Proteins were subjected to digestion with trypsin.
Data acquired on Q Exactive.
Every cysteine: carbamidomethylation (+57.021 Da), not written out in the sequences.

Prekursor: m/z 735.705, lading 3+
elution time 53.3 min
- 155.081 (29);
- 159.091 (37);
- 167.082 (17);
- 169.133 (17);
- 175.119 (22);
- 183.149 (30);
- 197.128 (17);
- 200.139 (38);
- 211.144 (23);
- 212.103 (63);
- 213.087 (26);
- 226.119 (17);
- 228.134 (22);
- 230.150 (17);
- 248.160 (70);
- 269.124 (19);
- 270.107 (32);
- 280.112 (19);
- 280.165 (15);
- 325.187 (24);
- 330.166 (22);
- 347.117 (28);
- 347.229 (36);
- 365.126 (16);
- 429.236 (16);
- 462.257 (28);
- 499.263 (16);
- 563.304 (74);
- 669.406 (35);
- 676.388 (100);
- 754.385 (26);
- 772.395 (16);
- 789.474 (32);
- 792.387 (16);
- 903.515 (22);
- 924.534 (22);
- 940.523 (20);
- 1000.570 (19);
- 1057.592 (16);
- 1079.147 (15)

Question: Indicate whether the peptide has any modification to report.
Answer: None.

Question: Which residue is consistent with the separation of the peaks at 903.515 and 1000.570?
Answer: A residue mass of 97.053, that of proline (P), matches the observed gap of 97.055.

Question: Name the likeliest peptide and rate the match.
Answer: KIWCFGPDGSGPNILTDVTK (confident, 99%)

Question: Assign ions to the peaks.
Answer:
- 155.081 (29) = int(GP);
- 159.091 (37) = imm W;
- 167.082 (17) = ?;
- 169.133 (17) = ?;
- 175.119 (22) = ?;
- 183.149 (30) = ?;
- 197.128 (17) = ?;
- 200.139 (38) = int(NI-CO);
- 211.144 (23) = ?;
- 212.103 (63) = int(PN);
- 213.087 (26) = int(PD);
- 226.119 (17) = ?;
- 228.134 (22) = int(NI);
- 230.150 (17) = y2-H2O;
- 248.160 (70) = y2;
- 269.124 (19) = int(GPN);
- 270.107 (32) = int(GPD);
- 280.112 (19) = ?;
- 280.165 (15) = ?;
- 325.187 (24) = int(PNI);
- 330.166 (22) = int(LTD);
- 347.117 (28) = int(WC);
- 347.229 (36) = y3;
- 365.126 (16) = int(CFG);
- 429.236 (16) = int(LTDV);
- 462.257 (28) = y4;
- 499.263 (16) = ?;
- 563.304 (74) = y5;
- 669.406 (35) = ?;
- 676.388 (100) = y6;
- 754.385 (26) = ?;
- 772.395 (16) = ?;
- 789.474 (32) = y7;
- 792.387 (16) = b6;
- 903.515 (22) = y8;
- 924.534 (22) = ?;
- 940.523 (20) = ?;
- 1000.570 (19) = y9;
- 1057.592 (16) = y10;
- 1079.147 (15) = ?

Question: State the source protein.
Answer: Elongation factor 2 (eef2.1.L, Q7ZXP8), residues 648 to 667; number of other genes with the same peptide: 2.